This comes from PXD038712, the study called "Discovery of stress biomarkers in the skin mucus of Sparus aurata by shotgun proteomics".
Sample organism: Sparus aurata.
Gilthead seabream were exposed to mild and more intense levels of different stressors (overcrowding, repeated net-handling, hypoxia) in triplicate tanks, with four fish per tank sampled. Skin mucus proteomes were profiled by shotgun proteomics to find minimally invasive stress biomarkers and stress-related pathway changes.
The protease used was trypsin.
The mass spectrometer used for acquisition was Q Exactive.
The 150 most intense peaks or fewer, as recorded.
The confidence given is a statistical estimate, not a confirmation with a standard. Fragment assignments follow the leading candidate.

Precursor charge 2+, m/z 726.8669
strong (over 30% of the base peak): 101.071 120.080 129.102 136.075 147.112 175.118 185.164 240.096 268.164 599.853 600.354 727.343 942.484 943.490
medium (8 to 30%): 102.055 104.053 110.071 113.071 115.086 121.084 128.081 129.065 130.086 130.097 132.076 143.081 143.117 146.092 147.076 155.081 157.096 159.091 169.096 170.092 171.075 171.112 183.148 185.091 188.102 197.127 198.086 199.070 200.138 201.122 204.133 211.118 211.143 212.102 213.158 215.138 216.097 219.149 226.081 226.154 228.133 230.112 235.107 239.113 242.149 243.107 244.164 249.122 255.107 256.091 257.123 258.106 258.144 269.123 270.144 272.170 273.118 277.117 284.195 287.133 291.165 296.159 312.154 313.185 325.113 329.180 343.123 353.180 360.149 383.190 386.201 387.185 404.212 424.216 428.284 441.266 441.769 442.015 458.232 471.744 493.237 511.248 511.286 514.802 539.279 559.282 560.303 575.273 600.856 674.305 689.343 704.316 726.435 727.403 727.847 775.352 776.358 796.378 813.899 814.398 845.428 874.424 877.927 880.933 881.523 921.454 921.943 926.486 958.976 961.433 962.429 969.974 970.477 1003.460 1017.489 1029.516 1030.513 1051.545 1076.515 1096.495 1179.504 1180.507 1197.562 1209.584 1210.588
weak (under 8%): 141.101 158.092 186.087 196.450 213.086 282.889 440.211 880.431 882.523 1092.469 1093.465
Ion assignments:
m/z 147.112: y(1) +K
m/z 404.212: y(3) +QE
m/z 560.303: y(5) +GV
m/z 689.343: y(6) +E
m/z 845.428: y(8) +GV
m/z 942.484: y(9) +P
m/z 471.744: y(9)(2+)
m/z 1029.516: y(10) +S
m/z 296.159: b(3) +[Gln->pyro-Glu]-QAI
m/z 424.216: b(4) +Q
m/z 511.248: b(5) +S
m/z 129.102: y(1)-18
m/z 130.086: y(1)-17
m/z 258.144: y(2)-18
m/z 386.201: y(3)-18
m/z 387.185: y(3)-17
m/z 493.237: b(5)-18
m/z 155.081: a(2)
m/z 268.164: a(3)
m/z 313.185: int AIQ
m/z 329.180: int IQS
m/z 383.190: int PGVE
m/z 440.211: int PGVEG
m/z 539.279: int PGVEGV
m/z 101.071: Imm-Q
m/z 102.055: Imm-E
m/z 943.490: y(9)+i
m/z 1030.513: y(10)+i
Candidates, best first:
1) [Gln->pyro-Glu]-QAIQSPGVEGVQEK, probability 99%
Elemental formula: C62H101N17O23; Theoretical neutral mass: 1451.7256 Da; Matched intensity: 25%; Bonds covered: 8 of 13; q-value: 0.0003; From protein: Family with sequence similarity 49 member Ba (LOC115572486, A0A671USI8); Species: Sparus aurata; Observed mass: 1451.719 Da; Stretches of unproven order: Q1-I3, G7-V8, G10-V11, Q12-E13